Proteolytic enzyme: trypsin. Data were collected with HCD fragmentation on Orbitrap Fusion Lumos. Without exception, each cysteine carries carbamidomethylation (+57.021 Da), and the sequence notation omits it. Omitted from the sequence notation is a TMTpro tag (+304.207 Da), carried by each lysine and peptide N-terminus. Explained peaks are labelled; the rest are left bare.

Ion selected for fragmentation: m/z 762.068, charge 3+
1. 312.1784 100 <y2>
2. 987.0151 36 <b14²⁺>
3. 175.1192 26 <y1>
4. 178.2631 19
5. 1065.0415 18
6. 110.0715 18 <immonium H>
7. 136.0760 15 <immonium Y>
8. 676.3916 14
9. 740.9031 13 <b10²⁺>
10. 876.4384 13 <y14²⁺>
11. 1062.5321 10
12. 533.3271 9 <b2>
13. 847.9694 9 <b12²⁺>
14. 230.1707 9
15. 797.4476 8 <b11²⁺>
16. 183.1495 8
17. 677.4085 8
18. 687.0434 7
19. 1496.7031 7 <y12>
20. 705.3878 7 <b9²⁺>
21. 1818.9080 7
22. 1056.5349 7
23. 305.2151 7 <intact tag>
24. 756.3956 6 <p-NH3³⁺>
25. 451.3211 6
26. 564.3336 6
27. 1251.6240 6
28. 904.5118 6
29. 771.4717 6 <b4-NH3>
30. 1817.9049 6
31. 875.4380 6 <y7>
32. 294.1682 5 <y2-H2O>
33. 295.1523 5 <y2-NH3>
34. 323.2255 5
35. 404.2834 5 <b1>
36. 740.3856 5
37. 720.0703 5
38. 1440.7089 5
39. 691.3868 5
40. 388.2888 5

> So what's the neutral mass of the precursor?
2283.182 Da, obtained as 3 × (m/z − 1.00728).

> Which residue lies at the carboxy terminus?
Arginine, written R.

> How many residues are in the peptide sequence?
The peptide is 16 residues long.

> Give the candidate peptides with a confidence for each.
VEVRPMMYVALTYDHR
Confidence: confident, 99%